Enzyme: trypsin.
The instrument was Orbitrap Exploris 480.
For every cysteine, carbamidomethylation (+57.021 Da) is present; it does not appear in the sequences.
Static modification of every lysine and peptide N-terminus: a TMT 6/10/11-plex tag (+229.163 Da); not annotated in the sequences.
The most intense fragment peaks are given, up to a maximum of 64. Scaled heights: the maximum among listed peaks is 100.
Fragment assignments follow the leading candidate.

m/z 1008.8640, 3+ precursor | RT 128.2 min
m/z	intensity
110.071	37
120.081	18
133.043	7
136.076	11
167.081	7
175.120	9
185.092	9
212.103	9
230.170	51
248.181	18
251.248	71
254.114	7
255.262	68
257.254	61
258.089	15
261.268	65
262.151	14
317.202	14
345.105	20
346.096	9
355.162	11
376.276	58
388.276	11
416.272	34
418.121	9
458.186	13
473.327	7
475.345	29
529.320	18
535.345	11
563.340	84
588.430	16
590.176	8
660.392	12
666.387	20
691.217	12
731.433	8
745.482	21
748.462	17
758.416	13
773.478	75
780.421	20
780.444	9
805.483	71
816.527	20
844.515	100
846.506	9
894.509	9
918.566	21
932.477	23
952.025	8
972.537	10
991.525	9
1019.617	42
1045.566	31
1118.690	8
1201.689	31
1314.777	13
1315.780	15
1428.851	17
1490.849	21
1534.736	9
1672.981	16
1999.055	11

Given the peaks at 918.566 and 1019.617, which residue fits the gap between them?
The step is 101.051; threonine (T) has residue mass 101.048 and matches it.

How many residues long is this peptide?
A total of 24 residues.

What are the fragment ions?
376.276: y1 +K | 475.345: y2 +V | 588.430: y3 +L | 748.462: y4 +C | 805.483: y5 +G | 918.566: y6 +L | 1019.617: y7 +T | 1118.690: y8 +V | 1490.849: y12 | 317.202: b1 +S | 416.272: b2 +V | 563.340: b3 +F | 660.392: b4 +P | 773.478: b5 +L | 844.515: b6 +A | 1534.736: b12 | 731.433: y4-NH3 | 388.276: a2 | 535.345: a3 | 745.482: a5 | 167.081: PS-H2O internal | 185.092: PS internal | 258.089: PC internal | 418.121: PCC internal | 691.217: PCCGDT internal | 120.081: immonium F | 133.043: immonium C(cam) | 230.170: cleaved tag

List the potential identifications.
* SVFPLAPCCGDTPSSTVTLGCLVK - strong, 90%

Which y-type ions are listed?
y1, y2, y3, y4, y5, y6, y7, y8 and y12.

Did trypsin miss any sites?
The peptide contains none.

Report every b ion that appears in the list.
b1, b2, b3, b4, b5, b6 and b12.